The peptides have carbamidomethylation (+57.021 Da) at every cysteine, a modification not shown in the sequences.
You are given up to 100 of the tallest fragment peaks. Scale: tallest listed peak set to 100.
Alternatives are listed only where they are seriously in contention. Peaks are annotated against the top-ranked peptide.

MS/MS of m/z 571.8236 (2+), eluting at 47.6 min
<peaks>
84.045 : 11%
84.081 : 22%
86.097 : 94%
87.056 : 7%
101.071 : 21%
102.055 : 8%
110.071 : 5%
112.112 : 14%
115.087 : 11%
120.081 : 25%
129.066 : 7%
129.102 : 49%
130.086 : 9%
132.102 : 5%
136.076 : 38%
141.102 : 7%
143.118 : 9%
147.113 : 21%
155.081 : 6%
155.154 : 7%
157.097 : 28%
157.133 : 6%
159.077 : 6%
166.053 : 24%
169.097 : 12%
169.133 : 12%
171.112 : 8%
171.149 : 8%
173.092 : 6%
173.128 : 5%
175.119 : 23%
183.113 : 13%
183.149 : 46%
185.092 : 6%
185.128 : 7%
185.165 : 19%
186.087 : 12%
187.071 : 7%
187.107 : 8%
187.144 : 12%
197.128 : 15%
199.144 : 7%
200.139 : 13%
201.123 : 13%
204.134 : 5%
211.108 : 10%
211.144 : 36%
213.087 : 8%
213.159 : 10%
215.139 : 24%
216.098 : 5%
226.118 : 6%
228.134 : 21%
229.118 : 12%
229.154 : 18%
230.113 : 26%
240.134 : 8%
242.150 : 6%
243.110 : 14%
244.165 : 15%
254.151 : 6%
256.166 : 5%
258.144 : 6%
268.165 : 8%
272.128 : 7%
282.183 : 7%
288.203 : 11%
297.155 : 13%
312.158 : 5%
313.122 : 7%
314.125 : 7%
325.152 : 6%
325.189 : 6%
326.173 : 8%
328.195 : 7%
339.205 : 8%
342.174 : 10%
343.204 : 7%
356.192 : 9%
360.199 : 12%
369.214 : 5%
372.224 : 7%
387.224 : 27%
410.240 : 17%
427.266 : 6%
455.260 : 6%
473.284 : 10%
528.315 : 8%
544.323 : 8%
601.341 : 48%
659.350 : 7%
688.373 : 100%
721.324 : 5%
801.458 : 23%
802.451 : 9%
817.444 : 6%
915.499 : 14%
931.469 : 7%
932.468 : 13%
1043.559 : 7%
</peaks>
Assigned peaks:
immonium L/I: 86.097
immonium N: 87.056
a2: 129.102
b2: 157.097
y1: 175.119
a3: 200.139
internal-SGA: 216.098
b3: 228.134
internal-LSG-H2O: 240.134
internal-GAI: 242.150
internal-GAN: 243.110
internal-AIA: 256.166
internal-LSG: 258.144
b4-NH3: 325.152
b4: 342.174
internal-GANL: 356.192
y3: 360.199
a5: 427.266
b5: 455.260
y4: 473.284
y5: 544.323
y6: 601.341
y7: 688.373
y8: 801.458
y9: 915.499
y11: 1043.559
Peptide: VGANLSGAIANR [0.90]
Cleavages seen: 10 of 11
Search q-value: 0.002
Observed mass: 1141.633 Da
Order not fixed by the main ion series: A10-N11

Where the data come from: Proteins were cut into peptides with trypsin. Fragmentation: HCD; instrument: Q Exactive Plus.